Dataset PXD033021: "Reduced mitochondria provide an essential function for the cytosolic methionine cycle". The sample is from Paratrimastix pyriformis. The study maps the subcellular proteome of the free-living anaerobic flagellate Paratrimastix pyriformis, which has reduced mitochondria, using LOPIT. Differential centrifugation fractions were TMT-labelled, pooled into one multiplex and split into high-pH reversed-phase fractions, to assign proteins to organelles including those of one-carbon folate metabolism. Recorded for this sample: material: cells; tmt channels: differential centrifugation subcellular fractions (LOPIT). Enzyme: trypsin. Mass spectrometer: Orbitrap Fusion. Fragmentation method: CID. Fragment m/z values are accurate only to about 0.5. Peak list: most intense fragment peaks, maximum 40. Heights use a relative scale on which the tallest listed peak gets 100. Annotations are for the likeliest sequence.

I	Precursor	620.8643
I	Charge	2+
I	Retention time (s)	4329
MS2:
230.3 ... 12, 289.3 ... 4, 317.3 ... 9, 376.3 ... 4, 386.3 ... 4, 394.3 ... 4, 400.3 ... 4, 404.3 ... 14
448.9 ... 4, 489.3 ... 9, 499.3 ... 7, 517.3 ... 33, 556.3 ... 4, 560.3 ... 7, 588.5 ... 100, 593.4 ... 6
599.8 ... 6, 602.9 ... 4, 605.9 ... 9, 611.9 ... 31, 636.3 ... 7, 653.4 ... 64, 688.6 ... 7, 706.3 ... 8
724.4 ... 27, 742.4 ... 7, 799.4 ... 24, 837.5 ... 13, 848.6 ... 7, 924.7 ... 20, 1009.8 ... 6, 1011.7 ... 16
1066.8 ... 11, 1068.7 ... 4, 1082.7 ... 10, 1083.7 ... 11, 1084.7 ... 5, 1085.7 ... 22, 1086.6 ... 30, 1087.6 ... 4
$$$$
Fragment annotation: 556.3 y6, 653.4 y7, 724.4 y8, 837.5 y9, 924.7 y10, 317.3 b1, 404.3 b2, 517.3 b3, 588.5 b4, 742.4 b6, 799.4 b7, 1009.8 b9, 1066.8 b10, 636.3 y7-NH3, 386.3 b2-H2O, 289.3 a1, 376.3 a2, 489.3 a3, 560.3 a4, 611.9 precursor-H2O 2+
Sequences that fit:
1. (tmt)-SSLAPGGPLGR (almost certain, 99%)
Mods: a TMT 6/10/11-plex tag on the N-terminus
Precursor mass error: +0.2 ppm
Explained intensity: 69%
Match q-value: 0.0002
Protein's organism: Paratrimastix pyriformis
Measured neutral mass: 1239.714 Da